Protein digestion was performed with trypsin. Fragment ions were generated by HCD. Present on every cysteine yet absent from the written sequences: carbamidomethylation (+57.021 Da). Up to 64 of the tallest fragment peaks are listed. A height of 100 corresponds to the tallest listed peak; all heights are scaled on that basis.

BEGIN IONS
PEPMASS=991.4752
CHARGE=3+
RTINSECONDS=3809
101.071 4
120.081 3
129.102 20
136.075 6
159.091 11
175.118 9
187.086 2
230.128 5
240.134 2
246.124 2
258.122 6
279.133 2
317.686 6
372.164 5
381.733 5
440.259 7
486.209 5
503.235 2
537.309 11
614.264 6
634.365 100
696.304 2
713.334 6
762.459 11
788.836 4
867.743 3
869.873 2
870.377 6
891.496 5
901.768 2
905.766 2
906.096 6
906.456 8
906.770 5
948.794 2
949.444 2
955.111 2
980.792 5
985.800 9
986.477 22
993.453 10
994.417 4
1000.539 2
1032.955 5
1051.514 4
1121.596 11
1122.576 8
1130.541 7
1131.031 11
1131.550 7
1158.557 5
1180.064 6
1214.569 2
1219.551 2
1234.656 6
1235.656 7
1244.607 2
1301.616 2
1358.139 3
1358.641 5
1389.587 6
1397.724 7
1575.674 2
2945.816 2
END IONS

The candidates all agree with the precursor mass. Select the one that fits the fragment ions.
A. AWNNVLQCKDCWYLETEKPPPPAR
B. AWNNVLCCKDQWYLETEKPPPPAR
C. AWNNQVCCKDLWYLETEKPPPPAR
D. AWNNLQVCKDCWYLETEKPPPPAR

C; AWNNQVCCKDLWYLETEKPPPPAR.

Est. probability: 0.99
Fragment ions: {"Imm-Q": 101.071, "Imm-Y": 136.075, "Imm-W": 159.091, "y1": 175.118, "a2": 230.128, "b2": 258.122, "y6 2+": 317.686, "b3": 372.164, "y7 2+": 381.733, "y4": 440.259, "b4": 486.209, "y5": 537.309, "b5": 614.264, "y6": 634.365, "b6-NH3": 696.304, "b6": 713.334, "y7": 762.459, "b13 2+": 869.873, "y8": 891.496, "y22 3+": 905.766, "y22 3+ 13C": 906.096, "y15 2+": 906.456, "precursor-NH3 3+": 985.800, "b16-NH3 2+": 1032.955, "y10": 1121.596, "y18 2+": 1130.541, "y19 2+": 1180.064, "y11": 1234.656, "y11 13C": 1235.656, "y22 2+": 1358.139, "y22 2+ 13C": 1358.641, "b11": 1389.587, "y12": 1397.724, "b12": 1575.674}